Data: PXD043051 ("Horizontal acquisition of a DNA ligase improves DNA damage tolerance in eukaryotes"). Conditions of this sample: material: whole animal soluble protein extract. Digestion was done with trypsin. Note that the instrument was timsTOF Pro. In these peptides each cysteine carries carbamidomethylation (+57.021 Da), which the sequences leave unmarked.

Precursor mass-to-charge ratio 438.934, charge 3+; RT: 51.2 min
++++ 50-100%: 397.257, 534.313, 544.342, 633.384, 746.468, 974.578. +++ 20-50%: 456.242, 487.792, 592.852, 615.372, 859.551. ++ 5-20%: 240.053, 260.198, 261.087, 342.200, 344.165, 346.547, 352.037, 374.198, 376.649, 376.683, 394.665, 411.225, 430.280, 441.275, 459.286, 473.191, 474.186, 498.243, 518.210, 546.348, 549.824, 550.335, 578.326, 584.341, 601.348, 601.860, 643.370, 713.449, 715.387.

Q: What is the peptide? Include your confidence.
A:
* INIDLLVHHLK, probability 0.99

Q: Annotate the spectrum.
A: 974.578: y8, 633.384: y5, 534.313: y4, 397.257: y3, 746.468: y6, 544.342: y9^2, 592.852: y10-NH3^2, 859.551: y7, 487.792: y8^2, 456.242: b4, 260.198: y2, 430.280: y7^2, 342.200: IDL internal, 601.348: y10^2

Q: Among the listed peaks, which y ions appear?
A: y2, y3, y4, y5, y6, y7, y8, y9 and y10.

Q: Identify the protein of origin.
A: Serine/threonine-protein phosphatase (EDS130_LOCUS33756, A0A815I3G0, Adineta ricciae), residues 83 to 93 (other genes whose proteins hold it: 2).